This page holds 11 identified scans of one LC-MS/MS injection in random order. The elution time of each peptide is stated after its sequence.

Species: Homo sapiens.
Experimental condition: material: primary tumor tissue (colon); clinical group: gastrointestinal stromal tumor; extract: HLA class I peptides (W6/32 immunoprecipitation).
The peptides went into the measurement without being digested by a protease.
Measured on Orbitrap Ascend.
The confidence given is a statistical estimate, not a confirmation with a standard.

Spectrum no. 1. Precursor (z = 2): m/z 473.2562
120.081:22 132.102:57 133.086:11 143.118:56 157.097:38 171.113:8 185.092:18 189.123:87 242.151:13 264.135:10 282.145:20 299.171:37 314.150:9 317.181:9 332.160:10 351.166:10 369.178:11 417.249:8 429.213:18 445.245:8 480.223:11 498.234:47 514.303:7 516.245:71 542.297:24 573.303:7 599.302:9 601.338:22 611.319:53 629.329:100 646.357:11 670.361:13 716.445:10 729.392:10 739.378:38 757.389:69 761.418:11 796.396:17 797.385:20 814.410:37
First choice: SPPSFLQGL
Conf.: 99%
Fragment annotation:
m/z 132.102: y1
m/z 189.123: y2
m/z 317.181: y3
m/z 761.418: y7
m/z 185.092: b2
m/z 282.145: b3
m/z 369.178: b4
m/z 516.245: b5
m/z 629.329: b6
m/z 757.389: b7
m/z 814.410: b8
m/z 171.113: y2-H2O
m/z 299.171: y3-H2O
m/z 646.357: y6-H2O
m/z 264.135: b3-H2O
m/z 351.166: b4-H2O
m/z 498.234: b5-H2O
m/z 611.319: b6-H2O
m/z 739.378: b7-H2O
m/z 796.396: b8-H2O
m/z 797.385: b8-NH3
m/z 157.097: a2
m/z 601.338: a6
m/z 729.392: a7
m/z 242.151: LQ internal
m/z 314.150: PSF-H2O internal
m/z 332.160: PSF internal
m/z 429.213: PPSF internal
m/z 445.245: PSFL internal
m/z 542.297: PPSFL internal
m/z 573.303: PSFLQ internal
m/z 670.361: PPSFLQ internal
m/z 120.081: immonium F
Recorded at 107.4 min

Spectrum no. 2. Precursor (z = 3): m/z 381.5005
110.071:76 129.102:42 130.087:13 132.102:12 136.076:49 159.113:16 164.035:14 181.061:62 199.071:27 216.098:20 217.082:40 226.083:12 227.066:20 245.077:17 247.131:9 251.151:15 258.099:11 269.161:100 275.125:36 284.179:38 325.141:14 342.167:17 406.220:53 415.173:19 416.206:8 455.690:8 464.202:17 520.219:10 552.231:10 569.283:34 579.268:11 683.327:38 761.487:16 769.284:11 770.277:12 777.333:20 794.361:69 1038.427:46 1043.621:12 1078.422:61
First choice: SQDENYHHL
Conf.: 99%
Fragment annotation:
m/z 132.102: y1
m/z 269.161: y2
m/z 406.220: y3
m/z 569.283: y4
m/z 683.327: y5
m/z 342.167: y5^2
m/z 464.202: y7^2
m/z 216.098: b2
m/z 251.151: y2-H2O
m/z 794.361: y6-H2O
m/z 455.690: y7-NH3^2
m/z 1038.427: y8-NH3
m/z 199.071: b2-NH3
m/z 217.082: DE-CO internal
m/z 227.066: DE-H2O internal
m/z 245.077: DE internal
m/z 247.131: HH-CO internal
m/z 275.125: HH internal
m/z 415.173: NYH internal
m/z 552.231: NYHH internal
m/z 110.071: immonium H
m/z 136.076: immonium Y
Recorded at 25.1 min

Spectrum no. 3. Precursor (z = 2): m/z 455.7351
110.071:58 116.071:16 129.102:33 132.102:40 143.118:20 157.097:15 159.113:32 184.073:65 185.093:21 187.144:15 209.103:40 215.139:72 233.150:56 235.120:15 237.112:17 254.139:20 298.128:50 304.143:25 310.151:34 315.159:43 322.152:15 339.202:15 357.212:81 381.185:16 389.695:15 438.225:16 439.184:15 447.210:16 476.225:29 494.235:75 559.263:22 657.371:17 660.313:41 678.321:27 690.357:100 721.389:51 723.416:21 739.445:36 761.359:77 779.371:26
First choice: SPHATPSTL
Conf.: 99%
Fragment annotation:
m/z 132.102: y1
m/z 233.150: y2
m/z 185.093: b2
m/z 322.152: b3
m/z 494.235: b5
m/z 678.321: b7
m/z 779.371: b8
m/z 215.139: y2-H2O
m/z 304.143: b3-H2O
m/z 476.225: b5-H2O
m/z 660.313: b7-H2O
m/z 761.359: b8-H2O
m/z 381.185: b8-H2O^2
m/z 157.097: a2
m/z 209.103: HA internal
m/z 235.120: PH internal
m/z 310.151: HAT internal
m/z 110.071: immonium H
Recorded at 30.8 min

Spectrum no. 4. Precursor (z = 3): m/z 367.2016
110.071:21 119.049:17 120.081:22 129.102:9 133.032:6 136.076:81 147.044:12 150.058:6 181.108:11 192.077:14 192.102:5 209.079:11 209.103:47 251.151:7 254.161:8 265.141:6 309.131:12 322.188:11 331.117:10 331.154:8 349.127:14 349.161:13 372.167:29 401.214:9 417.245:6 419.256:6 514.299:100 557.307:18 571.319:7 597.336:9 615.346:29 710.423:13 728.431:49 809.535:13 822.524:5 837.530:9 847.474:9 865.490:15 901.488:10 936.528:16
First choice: YAHLTPREL
Conf.: 99%
Fragment annotation:
m/z 417.245: y3
m/z 514.299: y4
m/z 615.346: y5
m/z 728.431: y6
m/z 865.490: y7
m/z 936.528: y8
m/z 372.167: b3
m/z 597.336: y5-H2O
m/z 710.423: y6-H2O
m/z 847.474: y7-H2O
m/z 181.108: AH-CO internal
m/z 209.103: AH internal
m/z 251.151: HL internal
m/z 254.161: PR internal
m/z 322.188: AHL internal
m/z 110.071: immonium H
m/z 136.076: immonium Y
Recorded at 52.1 min

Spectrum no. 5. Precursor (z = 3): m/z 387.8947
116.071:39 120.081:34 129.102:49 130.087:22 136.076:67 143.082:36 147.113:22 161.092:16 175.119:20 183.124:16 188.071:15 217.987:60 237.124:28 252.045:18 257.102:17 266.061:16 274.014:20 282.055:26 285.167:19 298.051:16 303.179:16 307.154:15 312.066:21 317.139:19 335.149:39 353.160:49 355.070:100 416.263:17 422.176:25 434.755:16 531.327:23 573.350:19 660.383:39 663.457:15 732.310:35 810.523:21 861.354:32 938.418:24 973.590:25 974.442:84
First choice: STYFKKLFK
Conf.: 99%
Fragment annotation:
m/z 147.113: y1
m/z 663.457: y5
m/z 810.523: y6
m/z 973.590: y7
m/z 434.755: b7^2
m/z 129.102: y1-H2O
m/z 130.087: y1-NH3
m/z 161.092: a2
m/z 120.081: immonium F
m/z 136.076: immonium Y
Recorded at 60.2 min

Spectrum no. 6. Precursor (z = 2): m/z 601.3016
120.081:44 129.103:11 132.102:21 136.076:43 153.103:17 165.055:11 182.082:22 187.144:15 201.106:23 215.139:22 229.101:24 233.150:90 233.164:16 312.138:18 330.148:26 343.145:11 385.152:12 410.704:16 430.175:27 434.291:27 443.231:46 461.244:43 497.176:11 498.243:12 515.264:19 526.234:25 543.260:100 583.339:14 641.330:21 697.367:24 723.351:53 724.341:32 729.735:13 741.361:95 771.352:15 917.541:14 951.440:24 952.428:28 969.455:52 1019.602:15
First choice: SPMNLPTPMTL
Conf.: 98%
Fragment annotation:
m/z 132.102: y1
m/z 233.150: y2
m/z 461.244: y4
m/z 430.175: b4
m/z 543.260: b5
m/z 741.361: b7
m/z 969.455: b9
m/z 215.139: y2-H2O
m/z 443.231: y4-H2O
m/z 641.330: y6-H2O
m/z 526.234: b5-NH3
m/z 723.351: b7-H2O
m/z 724.341: b7-NH3
m/z 951.440: b9-H2O
m/z 952.428: b9-NH3
m/z 515.264: a5
m/z 201.106: PM-CO internal
m/z 229.101: PM internal
m/z 312.138: TPM-H2O internal
m/z 330.148: TPM internal
m/z 343.145: PMN internal
Recorded at 108.3 min

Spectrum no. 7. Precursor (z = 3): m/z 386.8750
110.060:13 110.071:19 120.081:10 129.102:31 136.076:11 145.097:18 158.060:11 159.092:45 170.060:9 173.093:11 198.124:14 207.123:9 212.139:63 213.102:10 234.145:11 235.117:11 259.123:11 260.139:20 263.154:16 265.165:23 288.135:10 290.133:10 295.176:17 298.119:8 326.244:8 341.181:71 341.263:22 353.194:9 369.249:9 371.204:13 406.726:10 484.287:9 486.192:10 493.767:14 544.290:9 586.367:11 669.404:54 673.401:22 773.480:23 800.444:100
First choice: ATWMGKIHSK
Conf.: 99%
Fragment annotation:
m/z 234.145: y2
m/z 371.204: y3
m/z 484.287: y4
m/z 669.404: y6
m/z 800.444: y7
m/z 493.767: y8^2
m/z 544.290: y9^2
m/z 173.093: b2
m/z 129.102: y1-H2O
m/z 353.194: y3-H2O
m/z 145.097: a2
m/z 110.071: immonium H
m/z 159.092: immonium W
Recorded at 37.1 min

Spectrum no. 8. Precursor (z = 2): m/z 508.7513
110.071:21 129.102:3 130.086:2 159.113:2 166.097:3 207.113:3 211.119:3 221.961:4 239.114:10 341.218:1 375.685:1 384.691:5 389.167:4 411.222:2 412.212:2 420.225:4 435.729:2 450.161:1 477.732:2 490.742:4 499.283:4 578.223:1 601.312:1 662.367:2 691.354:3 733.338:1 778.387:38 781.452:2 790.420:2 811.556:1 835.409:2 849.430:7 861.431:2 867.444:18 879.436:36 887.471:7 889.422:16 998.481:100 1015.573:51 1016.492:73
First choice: HTSGRQTVM
Conf.: 99%
Fragment annotation:
m/z 691.354: y6
m/z 778.387: y7
m/z 879.436: y8
m/z 239.114: b2
m/z 384.691: b7^2
m/z 867.444: b8
m/z 861.431: y8-H2O
m/z 375.685: b7-H2O^2
m/z 849.430: b8-H2O
m/z 211.119: a2
m/z 1016.492: prec
m/z 110.071: immonium H
Recorded at 14.6 min

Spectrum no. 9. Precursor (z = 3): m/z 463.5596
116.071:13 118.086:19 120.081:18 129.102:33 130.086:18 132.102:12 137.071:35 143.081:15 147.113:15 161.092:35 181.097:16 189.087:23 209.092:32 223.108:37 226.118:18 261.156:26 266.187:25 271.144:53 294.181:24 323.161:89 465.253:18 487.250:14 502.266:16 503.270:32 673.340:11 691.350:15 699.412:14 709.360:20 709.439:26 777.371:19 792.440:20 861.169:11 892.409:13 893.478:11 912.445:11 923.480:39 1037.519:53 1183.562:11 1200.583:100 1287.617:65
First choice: TSYNMDRFINK
Conf.: 99%
Fragment annotation:
m/z 147.113: y1
m/z 261.156: y2
m/z 792.440: y6
m/z 923.480: y7
m/z 1037.519: y8
m/z 1200.583: y9
m/z 1287.617: y10
m/z 189.087: b2
m/z 129.102: y1-H2O
m/z 130.086: y1-NH3
m/z 1183.562: y9-NH3
m/z 161.092: a2
m/z 120.081: immonium F
Recorded at 61.1 min

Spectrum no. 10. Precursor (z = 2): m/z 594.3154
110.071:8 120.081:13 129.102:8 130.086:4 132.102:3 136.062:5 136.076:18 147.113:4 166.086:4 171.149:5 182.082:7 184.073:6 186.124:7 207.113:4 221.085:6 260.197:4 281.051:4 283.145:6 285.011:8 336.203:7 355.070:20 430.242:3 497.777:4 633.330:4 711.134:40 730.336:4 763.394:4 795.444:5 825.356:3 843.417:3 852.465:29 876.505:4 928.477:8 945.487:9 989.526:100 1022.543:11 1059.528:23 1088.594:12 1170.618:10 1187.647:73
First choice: KNFERALYF
Conf.: 99%
Fragment annotation:
m/z 166.086: y1
m/z 945.487: y7
m/z 1059.528: y8
m/z 430.242: b7^2
m/z 1022.543: b8
m/z 120.081: immonium F
m/z 136.076: immonium Y
Recorded at 74.8 min

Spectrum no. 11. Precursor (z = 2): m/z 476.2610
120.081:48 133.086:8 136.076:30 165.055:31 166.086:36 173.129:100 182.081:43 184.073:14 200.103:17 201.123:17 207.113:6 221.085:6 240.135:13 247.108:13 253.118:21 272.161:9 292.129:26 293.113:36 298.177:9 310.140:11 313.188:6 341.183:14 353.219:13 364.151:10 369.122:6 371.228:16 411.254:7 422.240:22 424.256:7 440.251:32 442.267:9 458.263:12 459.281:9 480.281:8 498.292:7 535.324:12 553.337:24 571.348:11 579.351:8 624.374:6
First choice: SLASVLAQY
Conf.: 99%
Fragment annotation:
m/z 182.081: y1
m/z 310.140: y2
m/z 201.123: b2
m/z 272.161: b3
m/z 458.263: b5
m/z 571.348: b6
m/z 292.129: y2-H2O
m/z 293.113: y2-NH3
m/z 364.151: y3-NH3
m/z 341.183: b4-H2O
m/z 440.251: b5-H2O
m/z 553.337: b6-H2O
m/z 624.374: b7-H2O
m/z 173.129: a2
m/z 200.103: AQ internal
m/z 313.188: LAQ internal
m/z 371.228: LASV internal
m/z 136.076: immonium Y
Recorded at 105.0 min